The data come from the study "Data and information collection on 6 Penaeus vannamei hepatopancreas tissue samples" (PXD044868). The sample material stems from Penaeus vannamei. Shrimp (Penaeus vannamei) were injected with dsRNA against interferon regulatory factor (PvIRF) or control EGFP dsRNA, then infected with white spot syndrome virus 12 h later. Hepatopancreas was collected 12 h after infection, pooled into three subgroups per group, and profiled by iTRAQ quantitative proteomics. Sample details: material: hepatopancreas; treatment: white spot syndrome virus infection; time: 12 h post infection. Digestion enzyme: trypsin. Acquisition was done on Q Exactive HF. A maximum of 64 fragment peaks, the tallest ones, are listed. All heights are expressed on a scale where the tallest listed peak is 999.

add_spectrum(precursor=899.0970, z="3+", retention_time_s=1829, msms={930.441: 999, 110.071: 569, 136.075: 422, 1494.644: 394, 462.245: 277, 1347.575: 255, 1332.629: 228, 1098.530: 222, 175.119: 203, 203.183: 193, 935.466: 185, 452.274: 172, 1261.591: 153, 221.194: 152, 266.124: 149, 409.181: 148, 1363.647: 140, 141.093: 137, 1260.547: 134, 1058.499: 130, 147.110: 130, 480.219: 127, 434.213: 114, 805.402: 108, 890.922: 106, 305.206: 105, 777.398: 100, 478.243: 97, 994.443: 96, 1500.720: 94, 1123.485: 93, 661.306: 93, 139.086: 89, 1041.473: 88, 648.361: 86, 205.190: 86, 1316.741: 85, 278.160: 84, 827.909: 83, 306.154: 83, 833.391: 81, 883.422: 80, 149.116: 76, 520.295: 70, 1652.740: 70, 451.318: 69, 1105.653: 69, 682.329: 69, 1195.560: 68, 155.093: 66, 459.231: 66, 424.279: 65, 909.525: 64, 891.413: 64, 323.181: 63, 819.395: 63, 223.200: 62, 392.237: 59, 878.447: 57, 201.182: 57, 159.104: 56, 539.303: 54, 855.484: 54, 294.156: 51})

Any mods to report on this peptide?
Yes, record an iTRAQ 8-plex tag on the N-terminus.

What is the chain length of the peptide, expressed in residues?
A total of 22 residues.

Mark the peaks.
m/z 175.119: y1 +R
m/z 462.245: y3 +WT
m/z 833.391: y8
m/z 930.441: y9 +P
m/z 1058.499: y10 +Q
m/z 1195.560: y11 +H
m/z 1363.647: y13 +PA
m/z 682.329: y13++
m/z 392.237: b1 +(itraq8)-S
m/z 520.295: b2 +Q
m/z 648.361: b3 +Q
m/z 777.398: b4 +E
m/z 878.447: b5 +T
m/z 935.466: b6 +G
m/z 1098.530: b7 +Y
m/z 1261.591: b8 +Y
m/z 1332.629: b9 +A
m/z 1500.720: b11 +PA
m/z 819.395: b12++ +H
m/z 883.422: b13++ +Q
m/z 1041.473: y10-NH3
m/z 266.124: int HQ
m/z 306.154: int PAH
m/z 434.213: int PAHQ
m/z 110.071: immonium H
m/z 136.075: immonium Y

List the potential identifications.
(itraq8)-SQQETGYYAPAHQPGAAGDWTR
Est. probability: 99%

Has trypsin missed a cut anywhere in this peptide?
Count: 0.